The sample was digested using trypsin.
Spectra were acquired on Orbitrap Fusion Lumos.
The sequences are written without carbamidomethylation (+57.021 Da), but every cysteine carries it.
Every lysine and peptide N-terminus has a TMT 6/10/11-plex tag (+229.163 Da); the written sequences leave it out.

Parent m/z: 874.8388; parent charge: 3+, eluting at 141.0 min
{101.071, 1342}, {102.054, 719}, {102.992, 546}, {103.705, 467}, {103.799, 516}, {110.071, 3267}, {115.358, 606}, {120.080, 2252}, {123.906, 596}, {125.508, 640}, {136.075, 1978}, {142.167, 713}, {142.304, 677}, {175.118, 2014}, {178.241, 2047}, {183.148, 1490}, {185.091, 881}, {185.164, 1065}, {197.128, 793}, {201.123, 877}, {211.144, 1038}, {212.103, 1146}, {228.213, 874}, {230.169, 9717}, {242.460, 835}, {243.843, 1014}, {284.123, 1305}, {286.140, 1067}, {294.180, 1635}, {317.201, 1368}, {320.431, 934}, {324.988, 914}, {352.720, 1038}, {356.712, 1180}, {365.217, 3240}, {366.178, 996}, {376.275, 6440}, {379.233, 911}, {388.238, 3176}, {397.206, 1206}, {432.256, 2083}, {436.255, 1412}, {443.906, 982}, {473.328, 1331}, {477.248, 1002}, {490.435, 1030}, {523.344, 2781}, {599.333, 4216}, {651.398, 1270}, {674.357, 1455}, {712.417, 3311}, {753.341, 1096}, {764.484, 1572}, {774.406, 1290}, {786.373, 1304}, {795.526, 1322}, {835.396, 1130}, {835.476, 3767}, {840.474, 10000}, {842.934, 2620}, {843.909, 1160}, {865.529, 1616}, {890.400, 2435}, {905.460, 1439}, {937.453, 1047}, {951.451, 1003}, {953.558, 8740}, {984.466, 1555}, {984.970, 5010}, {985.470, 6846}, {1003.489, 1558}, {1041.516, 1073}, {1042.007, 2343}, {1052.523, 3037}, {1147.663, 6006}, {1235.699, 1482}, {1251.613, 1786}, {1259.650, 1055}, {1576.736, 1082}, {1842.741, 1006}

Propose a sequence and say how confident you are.
  SAPNIQLPPVAASPGQTLQFK | 0.99

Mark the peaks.
101.071 is immonium Q, 120.080 is immonium F, 230.169 is tag ion, 294.180 is int. PPV, 317.201 is b(1), 365.217 is int. PPVA, 376.275 is y(1), 388.238 is b(2), 436.255 is int. QLPP, 523.344 is y(2), 599.333 is b(4), 651.398 is y(3), 712.417 is b(5), 764.484 is y(4), 835.476 is y(14)(2+), 840.474 is b(6), 865.529 is y(5), 953.558 is b(7), 1147.663 is b(9)

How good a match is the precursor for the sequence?
Calculation gives m/z 874.8388, hence an error of 0.0 ppm.

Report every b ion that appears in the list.
b1, b2, b4, b5, b6, b7 and b9.

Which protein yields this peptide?
Thioredoxin domain-containing protein (NHLRC2, A0ABI7W2P1), residues 597 to 617.

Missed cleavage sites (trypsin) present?
No.